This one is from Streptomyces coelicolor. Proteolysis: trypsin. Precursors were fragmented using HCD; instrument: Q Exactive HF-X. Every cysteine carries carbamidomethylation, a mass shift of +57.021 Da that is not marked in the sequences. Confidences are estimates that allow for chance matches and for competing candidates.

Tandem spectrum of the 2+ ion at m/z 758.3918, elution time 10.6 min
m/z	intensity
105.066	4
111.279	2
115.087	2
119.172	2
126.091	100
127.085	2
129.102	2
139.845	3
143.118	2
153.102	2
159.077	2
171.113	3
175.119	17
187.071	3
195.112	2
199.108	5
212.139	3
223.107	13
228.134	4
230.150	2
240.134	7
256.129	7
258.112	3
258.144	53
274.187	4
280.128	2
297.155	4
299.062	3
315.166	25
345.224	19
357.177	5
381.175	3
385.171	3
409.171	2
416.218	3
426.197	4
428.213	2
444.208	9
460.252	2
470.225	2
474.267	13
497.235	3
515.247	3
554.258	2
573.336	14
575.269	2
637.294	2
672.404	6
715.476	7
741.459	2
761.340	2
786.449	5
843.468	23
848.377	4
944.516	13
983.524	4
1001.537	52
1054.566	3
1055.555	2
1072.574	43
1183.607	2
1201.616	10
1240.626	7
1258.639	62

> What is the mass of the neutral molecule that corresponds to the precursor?
By the relation M = (m/z − 1.00728) × 2, M is 1514.769 Da.

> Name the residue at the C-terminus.
That is arginine (R).

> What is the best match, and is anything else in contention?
{"SK[Acetyl]GEAGTGNVVEAVR": 0.99}

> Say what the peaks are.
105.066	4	?
111.279	2	?
115.087	2	?
119.172	2	?
126.091	100	immonium K(ac)-NH3
127.085	2	?
129.102	2	?
139.845	3	?
143.118	2	immonium K(ac)
153.102	2	?
159.077	2	internal-GT
171.113	3	internal-AV
175.119	17	y1
187.071	3	internal-GE
195.112	2	?
199.108	5	?
212.139	3	?
223.107	13	?
228.134	4	internal-K[Acetyl]G
230.150	2	a2
240.134	7	b2-H2O
256.129	7	?
258.112	3	?
258.144	53	b2
274.187	4	y2
280.128	2	?
297.155	4	b3-H2O
299.062	3	?
315.166	25	b3
345.224	19	y3
357.177	5	internal-K[Acetyl]GE
381.175	3	?
385.171	3	?
409.171	2	?
416.218	3	?
426.197	4	b4-H2O
428.213	2	internal-K[Acetyl]GEA
444.208	9	b4
460.252	2	?
470.225	2	?
474.267	13	y4
497.235	3	b5-H2O
515.247	3	b5
554.258	2	b6-H2O
573.336	14	y5
575.269	2	?
637.294	2	?
672.404	6	y6
715.476	7	?
741.459	2	?
761.340	2	?
786.449	5	y7
843.468	23	y8
848.377	4	?
944.516	13	y9
983.524	4	y10-H2O
1001.537	52	y10
1054.566	3	y11-H2O
1055.555	2	y11-NH3
1072.574	43	y11
1183.607	2	y12-H2O
1201.616	10	y12
1240.626	7	y13-H2O
1258.639	62	y13

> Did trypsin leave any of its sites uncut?
There are none.

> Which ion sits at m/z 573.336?
The ion at m/z 573.336 is y5, corresponding to the last 5 residues (VEAVR), charge 1+.

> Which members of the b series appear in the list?
b2, b3, b4 and b5.

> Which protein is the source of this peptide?
Pyridoxal 5'-phosphate synthase subunit PdxS (pdxS, Q9L286), residues 157 to 171.